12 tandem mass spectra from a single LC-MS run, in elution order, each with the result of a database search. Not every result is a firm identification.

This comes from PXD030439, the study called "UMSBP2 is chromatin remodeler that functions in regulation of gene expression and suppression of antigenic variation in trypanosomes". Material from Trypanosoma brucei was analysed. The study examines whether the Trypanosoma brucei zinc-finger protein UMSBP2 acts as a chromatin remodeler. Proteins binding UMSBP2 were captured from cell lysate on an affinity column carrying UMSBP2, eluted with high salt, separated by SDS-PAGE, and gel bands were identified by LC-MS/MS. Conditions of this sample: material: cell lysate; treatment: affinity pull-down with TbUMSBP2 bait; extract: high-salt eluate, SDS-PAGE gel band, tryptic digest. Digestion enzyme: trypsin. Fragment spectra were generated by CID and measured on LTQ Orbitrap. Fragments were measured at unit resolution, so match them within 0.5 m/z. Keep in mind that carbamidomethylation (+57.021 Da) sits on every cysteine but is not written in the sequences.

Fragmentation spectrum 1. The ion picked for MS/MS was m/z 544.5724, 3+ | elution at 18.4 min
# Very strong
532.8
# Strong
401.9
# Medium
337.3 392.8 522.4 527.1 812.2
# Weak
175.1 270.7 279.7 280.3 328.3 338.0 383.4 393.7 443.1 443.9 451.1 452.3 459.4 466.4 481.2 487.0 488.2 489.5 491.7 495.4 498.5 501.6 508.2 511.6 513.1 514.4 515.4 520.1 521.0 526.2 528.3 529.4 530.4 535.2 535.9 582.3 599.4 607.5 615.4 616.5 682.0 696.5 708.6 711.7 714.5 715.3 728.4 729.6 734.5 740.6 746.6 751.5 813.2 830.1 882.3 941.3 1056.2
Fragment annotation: 401.9 (y6++) | 392.8 (y6-H2O++) | 812.2 (b7-H2O+) | 337.3 (y5++) | 616.5 (y9++) | 279.7 (y4++) | 941.3 (b8-H2O+) | 459.4 (y7++) | 813.2 (b7-H2O+ isotope) | 175.1 (y1+)
Match: EAAEFEDEDRKVR plus a calcium ion in place of two protons (+37.947 Da), site not determined
Estimated confidence: probable
Protein: Glucose-regulated protein 78, putative (Tb11.02.5450, Q384Q5)

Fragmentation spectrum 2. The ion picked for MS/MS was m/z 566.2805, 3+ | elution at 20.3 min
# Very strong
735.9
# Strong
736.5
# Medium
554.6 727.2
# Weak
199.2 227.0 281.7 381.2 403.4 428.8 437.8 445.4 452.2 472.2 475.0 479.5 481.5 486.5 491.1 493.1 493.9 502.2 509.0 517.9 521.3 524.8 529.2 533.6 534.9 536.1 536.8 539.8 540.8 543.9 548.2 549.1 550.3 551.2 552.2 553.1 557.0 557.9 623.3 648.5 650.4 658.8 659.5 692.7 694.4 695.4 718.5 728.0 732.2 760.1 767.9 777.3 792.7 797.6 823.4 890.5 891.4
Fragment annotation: 735.9 (y12++) | 548.2 (y9++) | 792.7 (y13++) | 452.2 (y4+) | 199.2 (a2+) | 694.4 (y6+) | 381.2 (y3+) | 550.3 (b9-H2O++) | 623.3 (b10++) | 403.4 (y7-H2O++) | 823.4 (y7+) | 695.4 (y6+ isotope)
Match: LISKCE[+14.0157]EENQAFSK
Estimated confidence: possible
Other contenders: LISKCEE[+14.0157]ENQAFSK - unlikely; LISK[+14.0157]CEEENQAFSK - unlikely
These differ only in where the modification sits.
Protein: 73 kDa paraflagellar rod protein (PFRC, Q26789)

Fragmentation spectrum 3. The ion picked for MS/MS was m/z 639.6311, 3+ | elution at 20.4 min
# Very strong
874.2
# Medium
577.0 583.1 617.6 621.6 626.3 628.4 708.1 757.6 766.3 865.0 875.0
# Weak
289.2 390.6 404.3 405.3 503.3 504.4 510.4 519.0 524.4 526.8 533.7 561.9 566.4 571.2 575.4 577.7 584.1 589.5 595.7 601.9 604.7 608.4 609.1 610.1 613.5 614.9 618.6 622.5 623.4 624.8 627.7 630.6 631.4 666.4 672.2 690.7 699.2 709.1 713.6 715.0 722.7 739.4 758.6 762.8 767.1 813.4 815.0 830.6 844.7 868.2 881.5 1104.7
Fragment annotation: 874.2 (y15++) | 583.1 (y15+++) | 708.1 (b12++) | 865.0 (y15-H2O++) | 617.6 (b11-H2O++) | 757.6 (b13++ or y13-H2O++) | 766.3 (y13++) | 626.3 (b11++) | 722.7 (y12++) | 666.4 (y6+) | 404.3 (y4+) | 503.3 (y5+) | 815.0 (b14++) | 289.2 (y3+) | 830.6 (y14++) | 561.9 (b10++)
Match: AVSQSNTYRDEYVN[+0.9840]GGR
Estimated confidence: confident
Matched intensity: 49%
Protein: Oligopeptidase A (opa, Q6GX75)

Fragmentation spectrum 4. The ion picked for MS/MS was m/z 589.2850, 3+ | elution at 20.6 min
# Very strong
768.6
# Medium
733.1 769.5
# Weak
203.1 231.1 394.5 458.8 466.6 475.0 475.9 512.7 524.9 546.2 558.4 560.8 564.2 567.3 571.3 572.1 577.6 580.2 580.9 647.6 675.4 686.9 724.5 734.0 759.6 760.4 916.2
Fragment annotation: 768.6 (y15++) | 733.1 (y14++) | 675.4 (y13++) | 231.1 (b2+) | 759.6 (y15-H2O++) | 512.7 (y15+++) | 203.1 (a2+)
Match: TEAN[+0.9840]GGDVAYKGEGQLR
Estimated confidence: probable
Matched intensity: 72%
Protein: tyrosine--tRNA ligase (Tb07.28B13.380, Q57WH7)

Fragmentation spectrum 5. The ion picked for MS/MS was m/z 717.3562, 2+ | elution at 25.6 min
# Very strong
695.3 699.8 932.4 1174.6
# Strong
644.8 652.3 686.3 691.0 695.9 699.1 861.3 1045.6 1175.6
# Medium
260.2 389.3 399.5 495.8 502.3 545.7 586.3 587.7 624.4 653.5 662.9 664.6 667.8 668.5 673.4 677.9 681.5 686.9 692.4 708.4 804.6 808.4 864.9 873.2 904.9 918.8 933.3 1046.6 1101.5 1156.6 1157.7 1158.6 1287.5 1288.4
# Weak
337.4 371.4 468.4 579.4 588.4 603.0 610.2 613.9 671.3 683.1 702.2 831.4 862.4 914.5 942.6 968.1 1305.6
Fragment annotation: no assignments
Match: no peptide assigned

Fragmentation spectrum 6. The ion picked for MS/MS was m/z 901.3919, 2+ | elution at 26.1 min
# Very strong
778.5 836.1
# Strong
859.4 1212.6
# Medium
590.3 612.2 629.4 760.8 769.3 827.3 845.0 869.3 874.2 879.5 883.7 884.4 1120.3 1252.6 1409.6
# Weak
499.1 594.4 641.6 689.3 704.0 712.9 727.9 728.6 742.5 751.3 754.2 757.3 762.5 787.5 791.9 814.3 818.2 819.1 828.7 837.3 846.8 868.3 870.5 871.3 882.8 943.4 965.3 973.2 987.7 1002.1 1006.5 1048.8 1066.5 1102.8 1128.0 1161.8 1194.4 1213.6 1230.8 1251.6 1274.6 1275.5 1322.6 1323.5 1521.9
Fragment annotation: no assignments
Match: none found

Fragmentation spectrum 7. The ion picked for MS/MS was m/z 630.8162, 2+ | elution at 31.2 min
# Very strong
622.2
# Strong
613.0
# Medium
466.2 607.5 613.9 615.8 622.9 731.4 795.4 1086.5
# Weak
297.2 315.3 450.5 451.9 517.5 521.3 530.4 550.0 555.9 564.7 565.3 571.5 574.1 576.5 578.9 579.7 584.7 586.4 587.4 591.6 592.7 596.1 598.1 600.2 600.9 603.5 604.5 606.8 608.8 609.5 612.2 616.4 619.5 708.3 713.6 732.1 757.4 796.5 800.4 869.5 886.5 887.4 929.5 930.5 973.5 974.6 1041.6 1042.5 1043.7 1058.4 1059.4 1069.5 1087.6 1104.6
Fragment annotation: 622.2 (p-H2O++) | 795.4 (y7+) | 1086.5 (b10+) | 466.2 (b4+) | 1058.4 (a10+) | 796.5 (y7+ isotope) | 886.5 (b8+) | 1087.6 (b10+ isotope) | 1041.6 (y9-H2O+) | 297.2 (b3-H2O+) | 973.5 (b9+) | 1069.5 (b10-NH3+) | 887.4 (b8+ isotope) | 974.6 (b9+ isotope)
Match: NSLESVAYSLR plus a sodium ion in place of a proton (+21.982 Da), site not determined
Estimated confidence: probable
Protein: Glucose-regulated protein 78, putative (Tb11.02.5450, Q384Q5)

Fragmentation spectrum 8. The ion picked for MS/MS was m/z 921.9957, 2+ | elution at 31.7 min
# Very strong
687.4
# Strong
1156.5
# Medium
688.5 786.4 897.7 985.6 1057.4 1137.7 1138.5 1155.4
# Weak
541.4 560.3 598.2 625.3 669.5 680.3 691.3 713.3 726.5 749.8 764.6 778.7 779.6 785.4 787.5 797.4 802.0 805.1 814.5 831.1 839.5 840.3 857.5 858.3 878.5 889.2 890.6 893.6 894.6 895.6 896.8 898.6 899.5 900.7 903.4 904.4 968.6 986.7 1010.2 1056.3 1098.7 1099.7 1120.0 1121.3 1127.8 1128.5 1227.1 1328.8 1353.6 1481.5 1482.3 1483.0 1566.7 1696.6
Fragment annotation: 687.4 (y6+) | 1156.5 (b11+) | 688.5 (y6+ isotope) | 786.4 (y7+) | 1138.5 (b11-H2O+) | 1057.4 (b10+) | 897.7 (y8-H2O+) | 726.5 (b7-H2O+) | 787.5 (y7+ isotope) | 857.5 (b8+) | 1328.8 (y12+) | 839.5 (b8-H2O+) | 669.5 (y6-H2O+) | 814.5 (y15++) | 1566.7 (b15-NH3+) | 878.5 (y16++) | 598.2 (b6-H2O+) | 968.6 (y9-H2O+)
Match: SQLDATQLAQ[+0.9840]VPTQTLK
Estimated confidence: probable
Other contenders: SQLDATQLAQVPTQ[+0.9840]TLK - unlikely; SQLDATQ[+0.9840]LAQVPTQTLK - unlikely
These differ only in where the modification sits.
Matched intensity: 55%
Protein: 73 kDa paraflagellar rod protein (PFRC, Q26789)

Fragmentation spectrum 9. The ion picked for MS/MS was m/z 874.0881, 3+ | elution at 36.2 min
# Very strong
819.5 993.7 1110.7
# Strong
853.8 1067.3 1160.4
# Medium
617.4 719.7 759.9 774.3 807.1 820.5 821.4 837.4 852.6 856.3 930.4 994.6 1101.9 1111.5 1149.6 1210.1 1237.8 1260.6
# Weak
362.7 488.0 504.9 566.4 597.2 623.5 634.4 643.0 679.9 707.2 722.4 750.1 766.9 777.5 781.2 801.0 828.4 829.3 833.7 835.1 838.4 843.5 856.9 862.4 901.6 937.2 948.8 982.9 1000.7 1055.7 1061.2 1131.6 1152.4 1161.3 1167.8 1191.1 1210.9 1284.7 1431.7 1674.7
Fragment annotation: 819.5 (y7+) | 993.7 (y16++) | 1110.7 (y18++) | 1160.4 (y19++) | 1067.3 (y17++) | 856.3 (y14-H2O++ or y14-NH3++) | 820.5 (y7+ isotope) | 1237.8 (b21++) | 1101.9 (y18-H2O++ or y18-NH3++) | 837.4 (b14++) | 930.4 (y8-NH3+) | 617.4 (b6-H2O+) | 722.4 (y6+) | 828.4 (b14-H2O++) | 801.0 (y13++) | 901.6 (b15++) | 1431.7 (b12+) | 623.5 (y5+) | 643.0 (b11++) | 1284.7 (b11+) | 566.4 (y4+)
Match: TTVVSM[+15.9949]PCQELFELQPVGYQQK plus a sodium ion in place of a proton (+21.982 Da), site not determined
Estimated confidence: probable
Protein: Transketolase (Tb08.11J15.550, Q57YL8)

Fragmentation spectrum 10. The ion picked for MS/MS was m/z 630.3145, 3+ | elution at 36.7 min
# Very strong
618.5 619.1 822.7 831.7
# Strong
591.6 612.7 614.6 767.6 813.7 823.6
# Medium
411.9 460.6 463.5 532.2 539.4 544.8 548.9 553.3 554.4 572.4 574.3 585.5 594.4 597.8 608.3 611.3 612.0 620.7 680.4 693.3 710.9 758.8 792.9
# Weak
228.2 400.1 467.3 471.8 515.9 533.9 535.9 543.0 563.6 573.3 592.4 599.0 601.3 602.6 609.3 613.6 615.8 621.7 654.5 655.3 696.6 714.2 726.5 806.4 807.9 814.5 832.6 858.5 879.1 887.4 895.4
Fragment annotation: 831.7 (y14++) | 767.6 (y13++) | 710.9 (y12++) | 611.3 (y10++) | 460.6 (y8++) | 895.4 (y15++) | 654.5 (y11++) | 228.2 (b2+)
Match: VQQLISDFFGGKELNR and a calcium ion in place of two protons (+37.947 Da), position not fixed by the fragments
Estimated confidence: probable
Protein: Glucose-regulated protein 78, putative (Tb11.02.5450, Q384Q5)

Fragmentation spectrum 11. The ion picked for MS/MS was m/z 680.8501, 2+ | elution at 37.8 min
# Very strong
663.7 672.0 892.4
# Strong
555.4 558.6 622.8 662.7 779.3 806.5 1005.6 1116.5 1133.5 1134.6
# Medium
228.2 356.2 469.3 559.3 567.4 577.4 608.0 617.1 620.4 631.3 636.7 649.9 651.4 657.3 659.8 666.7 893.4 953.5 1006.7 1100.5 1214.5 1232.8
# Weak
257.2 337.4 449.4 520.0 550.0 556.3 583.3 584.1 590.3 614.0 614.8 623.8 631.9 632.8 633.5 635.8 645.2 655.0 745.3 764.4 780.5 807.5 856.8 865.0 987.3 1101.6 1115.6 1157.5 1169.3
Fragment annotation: 672.0 (p-H2O++) | 892.4 (y8+) | 806.5 (b7+) | 1133.5 (y10+) | 555.4 (y5+) | 779.3 (y7+) | 1134.6 (y10+ isotope) | 1005.6 (y9+) | 1116.5 (y10-NH3+) | 567.4 (y10++) | 893.4 (y8+ isotope) | 651.4 (b6-H2O+) | 1214.5 (b11+) | 953.5 (b8+) | 469.3 (b4+) | 228.2 (b2+) | 1100.5 (b9+) | 356.2 (b3+) | 631.3 (y11++) | 1101.6 (b9+ isotope) | 556.3 (y5+ isotope) | 780.5 (y7+ isotope) | 807.5 (b7+ isotope) | 1157.5 (b10+) | 1115.6 (y10-H2O+)
Match: VQQLISDFFGGK, carrying a sodium ion in place of a proton (+21.982 Da) at an undetermined site
Estimated confidence: probable
Protein: Glucose-regulated protein 78, putative (Tb11.02.5450, Q384Q5)

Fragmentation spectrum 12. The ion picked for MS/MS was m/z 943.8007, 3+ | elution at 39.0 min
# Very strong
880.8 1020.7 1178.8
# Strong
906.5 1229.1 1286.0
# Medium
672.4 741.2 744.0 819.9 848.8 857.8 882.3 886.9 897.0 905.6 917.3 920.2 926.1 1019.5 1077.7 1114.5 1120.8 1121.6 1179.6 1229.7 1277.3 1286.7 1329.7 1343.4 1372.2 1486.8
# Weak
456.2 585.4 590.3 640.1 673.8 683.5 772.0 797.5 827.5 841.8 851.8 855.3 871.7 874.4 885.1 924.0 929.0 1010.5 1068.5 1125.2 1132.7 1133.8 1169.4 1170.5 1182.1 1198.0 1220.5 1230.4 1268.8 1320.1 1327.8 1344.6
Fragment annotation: 1020.7 (y19++) | 1178.8 (y22++) | 1229.1 (y23++) | 906.5 (y9+) | 1286.0 (y24++ or b25++) | 1019.5 (y10+) | 897.0 (b17-H2O++) | 672.4 (y13++) | 1120.8 (b21++) | 1077.7 (y20++) | 741.2 (y14++) | 1486.8 (b14+) | 744.0 (b14++) | 590.3 (y6+) | 797.5 (y15++) | 1068.5 (y20-H2O++) | 456.2 (b5-H2O+) | 1132.7 (y11+)
Match: ATSLTDSNPTTFLDPNILSNDGTTALK + a sodium ion in place of a proton (+21.982 Da) (site open)
Estimated confidence: probable
Protein: Prolyl endopeptidase (Tb10.6k15.2520, Q38AG2)